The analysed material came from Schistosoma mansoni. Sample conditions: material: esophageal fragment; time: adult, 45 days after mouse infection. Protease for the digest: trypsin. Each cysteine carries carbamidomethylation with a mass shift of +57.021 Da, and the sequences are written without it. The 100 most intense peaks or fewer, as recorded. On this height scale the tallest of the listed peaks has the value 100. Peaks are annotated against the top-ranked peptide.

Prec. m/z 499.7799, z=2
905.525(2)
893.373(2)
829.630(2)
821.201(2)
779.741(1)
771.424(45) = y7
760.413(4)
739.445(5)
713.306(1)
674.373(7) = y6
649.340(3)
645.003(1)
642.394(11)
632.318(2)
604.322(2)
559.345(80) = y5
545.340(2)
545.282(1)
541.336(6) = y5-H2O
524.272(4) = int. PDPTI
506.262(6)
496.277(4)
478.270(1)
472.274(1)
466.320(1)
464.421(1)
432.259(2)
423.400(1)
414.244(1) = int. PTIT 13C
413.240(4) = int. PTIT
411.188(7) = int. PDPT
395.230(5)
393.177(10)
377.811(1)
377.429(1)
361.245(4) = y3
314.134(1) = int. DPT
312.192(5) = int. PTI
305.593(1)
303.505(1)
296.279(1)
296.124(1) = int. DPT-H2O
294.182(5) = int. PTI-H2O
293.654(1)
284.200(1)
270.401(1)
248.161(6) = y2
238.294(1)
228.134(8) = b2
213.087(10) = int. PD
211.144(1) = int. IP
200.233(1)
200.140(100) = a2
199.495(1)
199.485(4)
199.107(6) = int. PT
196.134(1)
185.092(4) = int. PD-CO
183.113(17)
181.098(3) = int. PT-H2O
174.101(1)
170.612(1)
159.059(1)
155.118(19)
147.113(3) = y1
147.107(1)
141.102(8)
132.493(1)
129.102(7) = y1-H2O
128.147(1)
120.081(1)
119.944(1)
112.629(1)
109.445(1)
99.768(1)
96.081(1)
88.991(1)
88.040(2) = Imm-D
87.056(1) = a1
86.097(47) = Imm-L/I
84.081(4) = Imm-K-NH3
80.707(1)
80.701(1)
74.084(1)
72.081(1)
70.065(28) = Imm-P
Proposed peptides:
#1 NIPDPTITK	confident, 99%
Modified residues: none | Formula: C44H75N11O15 | Calculated mass: 997.5444 Da | Precursor mass error: +0.8 ppm | Intensity explained: 73% | Bonds covered: 6 of 8 | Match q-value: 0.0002 | Observed mass: 997.545 Da